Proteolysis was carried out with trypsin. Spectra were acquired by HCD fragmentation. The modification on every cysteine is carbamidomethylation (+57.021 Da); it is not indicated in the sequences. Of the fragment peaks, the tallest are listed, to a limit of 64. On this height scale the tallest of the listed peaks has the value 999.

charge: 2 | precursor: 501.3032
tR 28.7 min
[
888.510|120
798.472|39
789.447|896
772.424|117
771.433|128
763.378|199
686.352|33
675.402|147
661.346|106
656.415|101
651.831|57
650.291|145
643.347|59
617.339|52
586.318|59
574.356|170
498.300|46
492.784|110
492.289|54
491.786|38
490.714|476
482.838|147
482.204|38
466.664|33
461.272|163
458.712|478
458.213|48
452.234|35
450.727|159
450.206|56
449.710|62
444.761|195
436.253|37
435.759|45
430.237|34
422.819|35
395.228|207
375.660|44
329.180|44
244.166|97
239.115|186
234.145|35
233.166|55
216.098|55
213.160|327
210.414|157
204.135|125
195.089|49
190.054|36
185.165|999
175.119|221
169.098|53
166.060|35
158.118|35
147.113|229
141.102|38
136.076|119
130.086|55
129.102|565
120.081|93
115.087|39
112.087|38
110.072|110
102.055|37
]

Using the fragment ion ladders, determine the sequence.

With a charge of 2+, the precursor at m/z 501.3032 amounts to 1000.592 Da as a neutral molecule.

The y-ion series, read from the C-terminus, with a start of 19.018 (water plus a proton):
y1 147.113: +128.095 = K
y2 204.135: +57.022 = G
y4 461.272: +257.137 = tentatively E + K, or R + T, order unknown
y5 574.356: +113.084 = L/I
y6 675.402: +101.046 = T
y7 789.447: +114.045 = N
y8 888.510: +99.063 = V
Remaining mass between the last y ion and MH+: 113.09 = L/I

The b-ion series, read from the N-terminus, with a start of 1.007 (one proton):
b2 213.160: +212.153 = tentatively L/I + V, order unknown
b? 798.472: +585.312 = unidentified residues
Remaining mass between the last b ion and MH+ - H2O: 185.12 = tentatively G + K, order unknown

What the steps support is LVNTL<257.137>GK; they leave the rest open. Mass does not tell L from I, so L stands for either.

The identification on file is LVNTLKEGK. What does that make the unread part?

- KE: calculated 257.138, observed 257.137
Its calculated mass is 1000.592 Da, and the precursor gives 1000.592.

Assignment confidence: almost certain
Peak labels: 102.06 imm(E), 129.10 y1-H2O, 130.09 y1-NH3, 147.11 y1, 185.17 a2, 204.14 y2, 213.16 b2, 216.10 NT internal, 329.18 NTL internal, 395.23 y7 2+, 435.76 y8-H2O 2+, 444.76 y8 2+, 461.27 y4, 574.36 y5, 675.40 y6, 771.43 y7-H2O, 772.42 y7-NH3, 789.45 y7, 798.47 b7, 888.51 y8